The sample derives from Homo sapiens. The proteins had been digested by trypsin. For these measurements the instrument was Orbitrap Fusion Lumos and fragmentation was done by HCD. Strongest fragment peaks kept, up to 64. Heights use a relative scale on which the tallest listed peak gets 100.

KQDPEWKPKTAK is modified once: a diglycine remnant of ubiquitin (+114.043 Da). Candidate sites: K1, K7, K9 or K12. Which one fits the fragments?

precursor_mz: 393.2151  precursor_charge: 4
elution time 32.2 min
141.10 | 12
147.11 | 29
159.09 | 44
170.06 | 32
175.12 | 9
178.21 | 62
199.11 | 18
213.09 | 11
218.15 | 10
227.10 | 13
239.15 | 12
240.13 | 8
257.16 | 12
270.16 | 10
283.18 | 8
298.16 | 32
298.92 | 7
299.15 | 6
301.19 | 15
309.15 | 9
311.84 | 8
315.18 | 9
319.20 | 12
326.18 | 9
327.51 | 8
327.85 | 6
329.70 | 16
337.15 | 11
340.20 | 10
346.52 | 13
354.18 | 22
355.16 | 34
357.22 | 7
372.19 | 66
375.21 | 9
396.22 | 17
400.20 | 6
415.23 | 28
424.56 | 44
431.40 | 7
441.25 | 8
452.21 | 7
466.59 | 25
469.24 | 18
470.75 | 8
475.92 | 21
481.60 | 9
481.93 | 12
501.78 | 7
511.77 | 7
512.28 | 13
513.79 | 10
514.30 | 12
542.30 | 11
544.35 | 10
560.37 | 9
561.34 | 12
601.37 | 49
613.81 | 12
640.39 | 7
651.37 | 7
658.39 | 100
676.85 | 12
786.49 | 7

The peptide is KQDPEWKPK(+114.04)TAK, with the modification on K9. The fragment evidence, y5++ at 329.70, y4 at 561.34 and y5 at 658.39, agrees with K9 but not with K7. Ion evidence (y1 at 147.11, y3 at 319.20 and b10++ at 676.85) fits K9, not K12. Take b3 at 372.19, b4 at 469.24 and y5 at 658.39: this evidence fits K9 and not K1.

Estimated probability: 99%
Fragment assignments:
147.11 → y1
159.09 → imm. W
199.11 → internal-PE-CO
213.09 → internal-DP
218.15 → y2
227.10 → internal-PE
239.15 → b2-H2O
240.13 → b2-NH3
257.16 → b2
301.19 → y3-H2O
315.18 → internal-WK
319.20 → y3
329.70 → y5++
340.20 → internal-PK(+114.04)
354.18 → b3-H2O
355.16 → b3-NH3
372.19 → b3
415.23 → internal-K(+114.04)TA
452.21 → b4-NH3
469.24 → b4
512.28 → internal-PK(+114.04)TA
542.30 → y8-H2O++
561.34 → y4
640.39 → y5-H2O
658.39 → y5
676.85 → b10++
786.49 → y6